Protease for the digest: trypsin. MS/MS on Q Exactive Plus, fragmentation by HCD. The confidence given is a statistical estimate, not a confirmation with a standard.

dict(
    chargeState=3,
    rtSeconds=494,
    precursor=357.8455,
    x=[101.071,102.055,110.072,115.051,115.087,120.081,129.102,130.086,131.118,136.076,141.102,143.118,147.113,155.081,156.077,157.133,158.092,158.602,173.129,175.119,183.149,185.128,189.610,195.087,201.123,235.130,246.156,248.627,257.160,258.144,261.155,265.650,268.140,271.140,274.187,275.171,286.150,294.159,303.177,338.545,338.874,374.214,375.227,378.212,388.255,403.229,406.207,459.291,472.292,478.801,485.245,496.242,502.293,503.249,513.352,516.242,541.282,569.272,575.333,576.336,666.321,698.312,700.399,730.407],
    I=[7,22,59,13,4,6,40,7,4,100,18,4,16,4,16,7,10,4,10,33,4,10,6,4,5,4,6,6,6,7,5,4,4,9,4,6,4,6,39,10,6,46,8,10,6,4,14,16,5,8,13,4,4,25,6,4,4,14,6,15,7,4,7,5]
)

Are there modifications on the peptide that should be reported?
Yes, it bears a diglycine remnant of ubiquitin on K1.

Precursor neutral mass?
Subtract 1.00728 from the m/z and multiply the result by 3: 1070.515 Da.

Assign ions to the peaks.
102.055 is imm(E), 136.076 is imm(Y), 158.092 is y1-NH3+, 175.119 is y1+, 246.156 is y2+, 286.150 is y3-NH3+, 303.177 is y3+, 374.214 is y4+, 378.212 is a2+, 406.207 is b2+, 485.245 is y5-H2O+, 541.282 is a3+, 569.272 is b3+, 666.321 is y6+, 698.312 is b4+

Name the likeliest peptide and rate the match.
K[GG]YYEAGAR, very high

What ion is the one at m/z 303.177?
That peak, m/z 303.177, is y3+: the last 3 residues (GAR), charge 1+.

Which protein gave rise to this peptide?
Fructose-bisphosphate aldolase 4, cytosolic (FBA4, F4KGQ0), residues 166 to 173 (other genes whose proteins hold it: 7).